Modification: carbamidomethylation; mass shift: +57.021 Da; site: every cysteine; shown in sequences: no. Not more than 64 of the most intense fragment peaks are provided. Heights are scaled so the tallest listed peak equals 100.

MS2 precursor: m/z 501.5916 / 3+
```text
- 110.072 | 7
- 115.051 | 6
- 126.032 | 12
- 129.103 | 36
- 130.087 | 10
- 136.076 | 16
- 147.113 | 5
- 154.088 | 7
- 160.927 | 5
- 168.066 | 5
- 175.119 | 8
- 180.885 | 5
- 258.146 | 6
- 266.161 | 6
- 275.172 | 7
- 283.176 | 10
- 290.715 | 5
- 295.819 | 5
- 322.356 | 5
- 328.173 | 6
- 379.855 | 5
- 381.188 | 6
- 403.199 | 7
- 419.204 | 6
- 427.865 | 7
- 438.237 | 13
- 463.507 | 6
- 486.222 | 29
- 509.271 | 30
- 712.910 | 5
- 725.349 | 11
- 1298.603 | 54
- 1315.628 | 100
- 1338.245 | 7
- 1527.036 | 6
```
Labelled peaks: 147.113 is y1 +K, 275.172 is y2 +Q, 438.237 is y3 +Y, 509.271 is y4 +A, 725.349 is y6 +SE, 266.161 is b2 +KH, 381.188 is b3 +D, 129.103 is y1-H2O, 130.087 is y1-NH3, 258.146 is y2-NH3, 110.072 is imm. H, 136.076 is imm. Y
Assignment: KHDIVANSEAYQK (prob. 99%)
Modified residues: none; Formula: C65H103N19O22; Theoretical neutral mass: 1501.7525 Da; Cleavages seen: 7 of 12; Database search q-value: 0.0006; Measured neutral mass: 1501.753 Da; Order not fixed by the main ion series: K1-H2, I4-N7, S8-E9

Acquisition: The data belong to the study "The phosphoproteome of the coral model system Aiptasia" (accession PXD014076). The biological material was derived from Exaiptasia diaphana. Urea lysis, FASP trypsin/Lys-C digestion, high pH reversed-phase fractionation, TiO2 phosphopeptide enrichment, nanoLC on C18 with Q Exactive HF (DDA) or Orbitrap Fusion Lumos (DIA). Conditions of this sample: material: whole anemones; extract: TiO2 phosphopeptide enrichment after high pH fractionation. The sample was digested using trypsin. Multiply charged fragments may be listed at their singly charged m/z, since the data were charge-deconvoluted.